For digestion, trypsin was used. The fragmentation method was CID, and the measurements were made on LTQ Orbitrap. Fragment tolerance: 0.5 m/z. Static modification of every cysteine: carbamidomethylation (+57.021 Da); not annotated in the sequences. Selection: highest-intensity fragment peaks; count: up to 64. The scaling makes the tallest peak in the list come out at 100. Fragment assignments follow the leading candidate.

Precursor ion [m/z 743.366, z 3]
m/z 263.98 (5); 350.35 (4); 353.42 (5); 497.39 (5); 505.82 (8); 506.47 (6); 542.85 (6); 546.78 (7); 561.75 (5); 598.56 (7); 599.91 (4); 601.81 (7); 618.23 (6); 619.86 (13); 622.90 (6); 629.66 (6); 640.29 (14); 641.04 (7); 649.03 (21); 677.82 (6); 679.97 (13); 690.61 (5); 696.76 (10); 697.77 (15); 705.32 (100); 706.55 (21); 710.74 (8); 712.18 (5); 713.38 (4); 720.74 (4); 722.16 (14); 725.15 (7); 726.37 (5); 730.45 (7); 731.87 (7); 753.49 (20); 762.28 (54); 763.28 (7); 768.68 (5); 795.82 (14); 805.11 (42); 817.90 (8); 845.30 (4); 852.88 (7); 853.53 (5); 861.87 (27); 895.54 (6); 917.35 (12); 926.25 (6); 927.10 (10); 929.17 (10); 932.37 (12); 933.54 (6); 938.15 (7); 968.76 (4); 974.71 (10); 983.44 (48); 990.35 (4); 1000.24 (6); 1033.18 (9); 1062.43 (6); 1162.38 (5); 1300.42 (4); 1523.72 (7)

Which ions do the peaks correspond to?
| m/z | ion |
|---|---|
| 505.82 | b4 |
| 619.86 | b5 |
| 649.03 | b11++ |
| 696.76 | b12-H2O++ |
| 697.77 | y13-H2O++ |
| 753.49 | b13-H2O++ or b13-NH3++ |
| 762.28 | b13++ |
| 795.82 | y15-H2O++ |
| 805.11 | y15++ |
| 861.87 | y16++ |
| 917.35 | y17-H2O++ |
| 926.25 | y17++ |
| 929.17 | b8 |
| 932.37 | y9 |
| 933.54 | y9 isotope |
| 974.71 | y18-NH3++ or y18-H2O++ |
| 983.44 | y18++ |
| 1033.18 | y10 |
| 1162.38 | y11 |

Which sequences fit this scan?
DM[+15.9949]NENPVLHETNIPFSVAGK
ID confidence: 99%

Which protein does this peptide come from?
Bifunctional protein PyrR (pyrR, A0A2T5IL20), residues 79 to 98.